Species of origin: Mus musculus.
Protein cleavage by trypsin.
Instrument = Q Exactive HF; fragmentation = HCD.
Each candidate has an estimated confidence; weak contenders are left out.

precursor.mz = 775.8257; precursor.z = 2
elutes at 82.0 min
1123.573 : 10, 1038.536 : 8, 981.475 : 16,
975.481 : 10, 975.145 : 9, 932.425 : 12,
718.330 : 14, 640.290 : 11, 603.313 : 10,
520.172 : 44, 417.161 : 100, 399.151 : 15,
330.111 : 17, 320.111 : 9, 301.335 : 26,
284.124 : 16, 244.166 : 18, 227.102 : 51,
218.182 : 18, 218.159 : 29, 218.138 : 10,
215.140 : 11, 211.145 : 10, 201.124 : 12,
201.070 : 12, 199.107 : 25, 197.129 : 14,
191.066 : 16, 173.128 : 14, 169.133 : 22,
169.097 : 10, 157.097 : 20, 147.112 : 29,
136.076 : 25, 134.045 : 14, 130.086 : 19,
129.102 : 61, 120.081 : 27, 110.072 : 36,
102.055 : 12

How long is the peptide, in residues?
The peptide is 16 residues long.

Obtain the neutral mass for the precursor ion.
In daltons, 1549.637, from (m/z − 1.00728) × 2.

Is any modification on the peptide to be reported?
No, none.

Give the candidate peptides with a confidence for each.
#1 GVSGSCNIDVVCPEGD (99%)

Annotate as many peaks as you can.
102.055	Imm-E
129.102	a2
134.045	y1
157.097	b2
191.066	y2
284.124	int(PEG)
320.111	y3
330.111	int(CPE)
399.151	y4-H2O
417.161	y4
520.172	y5
718.330	b8
932.425	b10

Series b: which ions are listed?
b2, b8 and b10.

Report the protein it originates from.
Protease 1 (P15636, Achromobacter lyticus), residues 206 to 221.

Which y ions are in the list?
y1, y2, y3, y4 and y5.